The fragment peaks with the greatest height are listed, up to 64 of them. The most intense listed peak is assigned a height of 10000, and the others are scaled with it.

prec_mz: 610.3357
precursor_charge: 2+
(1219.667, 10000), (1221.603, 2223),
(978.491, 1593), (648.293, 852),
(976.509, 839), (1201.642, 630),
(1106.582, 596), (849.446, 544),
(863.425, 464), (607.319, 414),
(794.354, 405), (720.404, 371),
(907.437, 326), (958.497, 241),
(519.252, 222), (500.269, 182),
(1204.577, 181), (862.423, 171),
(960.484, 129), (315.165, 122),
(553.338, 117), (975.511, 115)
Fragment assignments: 607.319 is y4; 720.404 is y5 +I; 849.446 is y6 +E; 978.491 is y7 +E; 1106.582 is y8 +K; 500.269 is b4; 960.484 is y7-H2O; 1219.667 is precursor
Top candidate: LKEEISK(hib)MR
How sure: 85%
PTMs: hydroxyisobutyrylation on K7
Precursor error: -6.0 ppm
Share of listed intensity explained: 67%
Bonds covered: 5 of 8
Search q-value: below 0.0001
Protein match: Stress-70 protein, mitochondrial (Hspa9, P38647)
Protein positions: 611-619
Observed mass: 1218.657 Da

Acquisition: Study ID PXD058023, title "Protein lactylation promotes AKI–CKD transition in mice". Species sampled: Mus musculus. The protein sample was treated with trypsin for digestion. The instrument in this experiment was timsTOF Pro. Charge deconvolution was applied to those fragments whose charge was readable.